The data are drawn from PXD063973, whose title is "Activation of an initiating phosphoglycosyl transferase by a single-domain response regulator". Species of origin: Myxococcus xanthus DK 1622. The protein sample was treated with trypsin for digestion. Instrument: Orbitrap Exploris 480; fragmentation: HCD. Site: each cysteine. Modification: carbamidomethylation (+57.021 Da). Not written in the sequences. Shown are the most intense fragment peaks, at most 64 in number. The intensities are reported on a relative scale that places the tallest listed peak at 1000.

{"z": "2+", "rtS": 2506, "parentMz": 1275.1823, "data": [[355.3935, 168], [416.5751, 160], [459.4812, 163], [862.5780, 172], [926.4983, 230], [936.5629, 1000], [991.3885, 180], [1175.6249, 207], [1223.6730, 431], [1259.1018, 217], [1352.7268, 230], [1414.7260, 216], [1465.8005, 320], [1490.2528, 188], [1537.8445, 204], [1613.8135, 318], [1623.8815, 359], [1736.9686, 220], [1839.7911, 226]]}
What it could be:
- GAAPSGTTAVLSALESAEPPALAALQR 90%
Mods: none | Elemental formula: C110H185N31O38 | Cleavages seen: 7 of 26 | Taxon: Myxococcus xanthus | Measured neutral mass: 2548.350 Da | Order not fixed by the main ion series: G1-A3, P4-V10, S12-A13, S16-E18, P19-R27
Assignments:
y9 936.56
y12 1223.67
y13 1352.73
y14 1465.80
y16 1623.88
y17 1736.97
y24²⁺ 1175.62
b11 926.50
b18 1613.81